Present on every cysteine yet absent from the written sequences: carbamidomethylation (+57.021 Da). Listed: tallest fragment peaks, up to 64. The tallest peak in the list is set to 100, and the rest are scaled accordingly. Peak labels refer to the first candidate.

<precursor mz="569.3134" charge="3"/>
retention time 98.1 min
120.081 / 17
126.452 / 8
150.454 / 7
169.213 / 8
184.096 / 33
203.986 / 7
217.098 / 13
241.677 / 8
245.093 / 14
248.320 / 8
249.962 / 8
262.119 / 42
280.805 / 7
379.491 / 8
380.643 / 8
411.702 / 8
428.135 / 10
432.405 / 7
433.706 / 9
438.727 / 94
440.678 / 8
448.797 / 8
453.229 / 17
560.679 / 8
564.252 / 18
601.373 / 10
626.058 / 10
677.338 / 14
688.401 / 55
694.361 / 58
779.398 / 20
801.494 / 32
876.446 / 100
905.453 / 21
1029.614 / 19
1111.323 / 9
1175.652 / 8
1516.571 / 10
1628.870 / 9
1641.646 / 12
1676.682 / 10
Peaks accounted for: 688.401 -> y7, 801.494 -> y8, 905.453 -> b7, 1029.614 -> y9, 564.252 -> b5, 453.229 -> b7^2, 677.338 -> b6, 217.098 -> b4-NH3^2, 601.373 -> y6
Call: THPNNIK[Succinyl]LSINGIGK (confidence 90%)
Modifications: succinylation on K7; Molecular formula: C74H124N22O24; Error: +1.5 ppm; Bonds covered: 5 of 14; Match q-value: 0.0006; Protein match: ATP synthase subunit gamma, mitochondrial (ATP3, P38077); Residues: 154-168; Residues whose order the peaks leave open: T1-N5, I10-K15

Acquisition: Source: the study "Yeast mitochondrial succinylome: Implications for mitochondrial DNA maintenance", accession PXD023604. Sample source (organism): Saccharomyces cerevisiae. Digestion was done with trypsin. Acquired on LTQ Orbitrap Elite with HCD.